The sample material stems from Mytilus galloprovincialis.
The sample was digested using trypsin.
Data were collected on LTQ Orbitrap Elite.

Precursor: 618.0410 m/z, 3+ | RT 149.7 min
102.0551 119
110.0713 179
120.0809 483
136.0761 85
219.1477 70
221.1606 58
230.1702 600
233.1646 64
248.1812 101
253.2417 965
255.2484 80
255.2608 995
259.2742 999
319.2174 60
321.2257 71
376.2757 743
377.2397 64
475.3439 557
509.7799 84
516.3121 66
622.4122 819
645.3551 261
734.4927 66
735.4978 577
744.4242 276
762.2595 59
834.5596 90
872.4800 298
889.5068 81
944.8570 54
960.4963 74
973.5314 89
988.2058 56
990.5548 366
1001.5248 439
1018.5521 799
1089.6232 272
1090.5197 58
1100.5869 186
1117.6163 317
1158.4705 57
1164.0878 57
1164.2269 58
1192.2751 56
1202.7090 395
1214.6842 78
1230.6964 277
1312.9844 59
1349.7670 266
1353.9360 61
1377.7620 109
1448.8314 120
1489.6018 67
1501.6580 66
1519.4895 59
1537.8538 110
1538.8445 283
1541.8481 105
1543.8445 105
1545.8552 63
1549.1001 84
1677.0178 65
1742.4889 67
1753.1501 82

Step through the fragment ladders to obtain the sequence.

Charge 3+ and m/z 618.0410 put the neutral mass of the precursor at 1851.101 Da.

y ladder (C-terminus first), start = water + proton (19.018):
y1 376.2757: +357.2579 = K(+229.16)
y2 475.3439: +99.0682 = V
y3 622.4122: +147.0683 = F
y4 735.4978: +113.0856 = L/I
y5 834.5596: +99.0618 = V
Remainder from the last y ion to MH+: 1017.55 = unidentified residues

Reading the b ions from the N-terminus, with a proton (1.007) as the start:
b1 377.2397: +376.2324 = F with the terminal +229.16
b(n) 889.5068: +512.2671 = unidentified residues
b(n) 1018.5521: +129.0453 = E
b(n) 1117.6163: +99.0642 = V
b(n) 1230.6964: +113.0801 = L/I
b(n) 1377.7620: +147.0656 = F
Interval from the last b ion to the full peptide (MH+ less H2O): 456.34 = a gap that could be K(+229.16) + V

Putting the steps together: [TMT6plex]-F<512.2671>EVLFVK[TMT6plex]. This is not a full sequence. I and L are not distinguished.

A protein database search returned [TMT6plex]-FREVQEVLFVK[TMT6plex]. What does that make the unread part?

512.2671 Da is REVQ, whose residues add up to 512.271.
The whole peptide comes to 1851.102 Da, against 1851.101 measured.

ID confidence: very high
Fragment annotation:
102.0551  imm E
120.0809  imm F
230.1702  cleaved tag
376.2757  y1
377.2397  b1
475.3439  y2
509.7799  b6 2+
516.3121  b2-NH3
622.4122  y3
645.3551  b3-NH3
735.4978  y4
744.4242  b4-NH3
834.5596  y5
872.4800  b5-NH3
889.5068  b5
990.5548  a6
1001.5248  b6-NH3
1018.5521  b6
1089.6232  a7
1100.5869  b7-NH3
1117.6163  b7
1202.7090  a8
1230.6964  b8
1377.7620  b9